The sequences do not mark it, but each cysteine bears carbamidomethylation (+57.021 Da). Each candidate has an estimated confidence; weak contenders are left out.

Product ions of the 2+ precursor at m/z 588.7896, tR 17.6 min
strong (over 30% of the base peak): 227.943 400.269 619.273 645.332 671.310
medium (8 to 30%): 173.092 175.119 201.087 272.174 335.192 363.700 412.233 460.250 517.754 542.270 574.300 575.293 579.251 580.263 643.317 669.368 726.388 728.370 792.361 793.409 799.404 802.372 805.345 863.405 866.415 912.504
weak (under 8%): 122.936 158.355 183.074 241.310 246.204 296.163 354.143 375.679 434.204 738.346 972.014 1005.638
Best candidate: EALAM(ox)ANSTPR
Confidence in the match: very high
Other contenders: none
Modifications: oxidation on M5
Elemental formula: C47H81N15O18S
Precursor mass error: +3.5 ppm
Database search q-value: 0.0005
Measured neutral mass: 1175.565 Da
Residues the ladder does not order: E1-A2, S8-T9
Interpreted peaks:
175.119,y1+
272.174,y2+
460.250,y4+
574.300,y5+
645.332,y6+
792.361,y7+
863.405,y8+
201.087,b2+
728.370,y7-CH4SO+
799.404,y8-CH4SO+
183.074,b2-H2O+
296.163,b3-H2O+
173.092,a2+

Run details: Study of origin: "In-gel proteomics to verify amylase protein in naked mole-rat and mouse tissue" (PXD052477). The study covers Mus musculus and Heterocephalus glaber. Conditions of this sample: extract: in-gel tryptic digest. The enzyme used for digestion was trypsin. These are HCD spectra acquired on Orbitrap Exploris 480.